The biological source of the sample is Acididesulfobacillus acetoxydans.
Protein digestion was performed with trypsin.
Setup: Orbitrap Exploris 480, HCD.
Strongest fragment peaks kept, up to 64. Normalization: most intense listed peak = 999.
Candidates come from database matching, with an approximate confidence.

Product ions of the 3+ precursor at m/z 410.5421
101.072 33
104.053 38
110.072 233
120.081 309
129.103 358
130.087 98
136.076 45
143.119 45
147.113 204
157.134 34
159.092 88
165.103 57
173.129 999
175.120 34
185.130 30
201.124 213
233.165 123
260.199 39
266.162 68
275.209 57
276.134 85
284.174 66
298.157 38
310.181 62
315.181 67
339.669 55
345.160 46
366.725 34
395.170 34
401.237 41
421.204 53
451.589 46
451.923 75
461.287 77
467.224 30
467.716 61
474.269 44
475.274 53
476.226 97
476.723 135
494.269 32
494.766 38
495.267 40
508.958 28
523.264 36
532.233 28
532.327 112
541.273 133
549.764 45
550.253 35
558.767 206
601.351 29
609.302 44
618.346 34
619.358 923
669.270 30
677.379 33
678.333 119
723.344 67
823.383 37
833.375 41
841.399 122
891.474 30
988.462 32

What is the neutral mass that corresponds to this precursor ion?
Computed: 1228.604 Da. Method: (m/z − 1.00728) × 3.

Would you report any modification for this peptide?
No.

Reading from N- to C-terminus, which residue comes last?
K, lysine.

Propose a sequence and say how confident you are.
LFQYHGAEHK - 99%

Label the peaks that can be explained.
129.10 = y1-H2O, 120.08 = F immonium, 110.07 = H immonium, 558.77 = y9^2+, 147.11 = y1, 476.72 = y8-NH3^2+, 541.27 = y5, 233.17 = a2, 841.40 = y7, 678.33 = y6, 130.09 = y1-NH3, 476.23 = y8-H2O^2+, 266.16 = y2-H2O, 284.17 = y2, 339.67 = y6^2+, 421.20 = y7^2+, 136.08 = Y immonium, 549.76 = y9-H2O^2+, 823.38 = y7-H2O, 523.26 = y5-H2O, 550.25 = y9-NH3^2+, 395.17 = internal HGAE, 101.07 = Q immonium, 467.22 = y4-NH3

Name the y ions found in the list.
y1, y2, y5, y6, y7 and y9.